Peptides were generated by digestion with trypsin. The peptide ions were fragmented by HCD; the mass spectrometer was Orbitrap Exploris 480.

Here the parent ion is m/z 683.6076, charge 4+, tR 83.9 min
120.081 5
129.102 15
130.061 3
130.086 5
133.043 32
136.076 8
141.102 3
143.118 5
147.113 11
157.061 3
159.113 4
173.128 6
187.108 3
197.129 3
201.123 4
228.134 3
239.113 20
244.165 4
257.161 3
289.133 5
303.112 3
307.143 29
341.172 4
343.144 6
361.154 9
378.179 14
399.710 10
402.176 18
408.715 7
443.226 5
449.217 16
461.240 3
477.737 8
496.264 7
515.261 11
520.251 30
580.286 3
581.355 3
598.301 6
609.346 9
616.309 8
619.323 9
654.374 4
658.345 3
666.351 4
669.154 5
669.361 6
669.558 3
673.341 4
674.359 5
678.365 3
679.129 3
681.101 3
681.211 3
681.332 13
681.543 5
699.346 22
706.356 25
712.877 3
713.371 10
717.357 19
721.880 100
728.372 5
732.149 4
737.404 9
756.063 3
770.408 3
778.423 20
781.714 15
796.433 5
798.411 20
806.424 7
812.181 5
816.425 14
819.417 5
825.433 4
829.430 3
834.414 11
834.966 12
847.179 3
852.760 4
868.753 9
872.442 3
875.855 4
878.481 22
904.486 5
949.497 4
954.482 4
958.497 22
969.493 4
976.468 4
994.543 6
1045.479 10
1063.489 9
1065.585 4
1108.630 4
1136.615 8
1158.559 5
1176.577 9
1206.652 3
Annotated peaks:
- 147.113: y1
- 307.143: y2
- 378.179: y3
- 449.217: y4
- 520.251: y5
- 619.323: y6
- 706.356: y7
- 834.414: y8
- 721.880: y13(2+)
- 778.423: y14(2+)
- 834.966: y15(2+)
- 878.481: y16(2+)
- 958.497: y17(2+)
- 658.345: y23(4+)
- 239.113: b2
- 402.176: b3
- 515.261: b4
- 616.309: b5
- 717.357: b6
- 816.425: b7
- 408.715: b7(2+)
- 1063.489: b9
- 1176.577: b10
- 949.497: b16(2+)
- 129.102: y1-18
- 130.086: y1-17
- 289.133: y2-18
- 361.154: y3-17
- 712.877: y13-18(2+)
- 713.371: y13-17(2+)
- 598.301: b5-18
- 699.346: b6-18
- 798.411: b7-18
- 399.710: b7-18(2+)
- 1045.479: b9-18
- 1158.559: b10-18
- 159.113: int(SV-28)
- 173.128: int(TV-28)
- 187.108: int(SV)
- 201.123: int(TV)
- 303.112: int(AAC(+57.02))
- 496.264: int(PRNQ)
- 609.346: int(PRNQL)
- 737.404: int(PRNQLQ)
- 133.043: immonium C(cam)
- 136.076: immonium Y
Plausible peptides: {"THYITTVC(+57.02)SLIPRNQLQSVAAAC(+57.02)K": "99%"}
Molecular formula: C117H195N35O36S2
Calculated monoisotopic mass: 2730.3945 Da
Precursor mass error: +2.5 ppm
Explained intensity: 72%
Bond coverage: 19 of 23
Neutral mass: 2730.401 Da
Stretches of unproven order: P12-L16